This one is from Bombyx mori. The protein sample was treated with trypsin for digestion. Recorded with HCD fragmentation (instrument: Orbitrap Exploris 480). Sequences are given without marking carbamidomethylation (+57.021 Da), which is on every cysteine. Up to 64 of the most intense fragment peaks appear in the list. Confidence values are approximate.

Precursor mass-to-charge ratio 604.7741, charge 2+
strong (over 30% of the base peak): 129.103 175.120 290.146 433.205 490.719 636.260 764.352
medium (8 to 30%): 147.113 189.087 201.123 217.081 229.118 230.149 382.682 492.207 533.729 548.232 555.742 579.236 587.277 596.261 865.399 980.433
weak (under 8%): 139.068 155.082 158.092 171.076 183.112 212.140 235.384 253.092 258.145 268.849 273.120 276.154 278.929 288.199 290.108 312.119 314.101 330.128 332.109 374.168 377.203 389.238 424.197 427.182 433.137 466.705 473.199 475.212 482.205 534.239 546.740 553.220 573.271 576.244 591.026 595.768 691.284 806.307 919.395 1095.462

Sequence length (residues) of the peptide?
Its length is 11 residues.

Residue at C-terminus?
R, arginine.

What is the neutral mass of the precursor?
From (m/z − 1.00728) × 2 we get 1207.534 Da.

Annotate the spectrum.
{"175.120": "y1+ +R", "290.146": "y2+ +D", "492.207": "y4+ +SD", "579.236": "y5+ +S", "636.260": "y6+ +G", "764.352": "y7+ +K", "382.682": "y7++", "865.399": "y8+ +T", "433.205": "y8++", "980.433": "y9+ +N(deam)", "490.719": "y9++", "1095.462": "y10+ +D", "548.232": "y10++", "229.118": "b2+ +LD", "919.395": "b9+", "158.092": "y1-NH3+", "273.120": "y2-NH3+", "374.168": "y7-NH3++", "424.197": "y8-H2O++", "482.205": "y9-NH3++", "427.182": "b4-H2O+", "201.123": "a2+", "595.768": "p-H2O++", "596.261": "p-NH3++", "189.087": "int. N(deam)T-CO", "212.140": "int. TK-H2O", "217.081": "int. N(deam)T", "230.149": "int. TK", "314.101": "int. DN(deam)T-H2O", "332.109": "int. DN(deam)T"}

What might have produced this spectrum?
LDN(deam)TKGSSDDR
Estimated confidence: 99%

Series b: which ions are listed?
b2 and b9.

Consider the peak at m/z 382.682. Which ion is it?
That's y7++ at m/z 382.682, in other words the last 7 residues (KGSSDDR), charge 2+.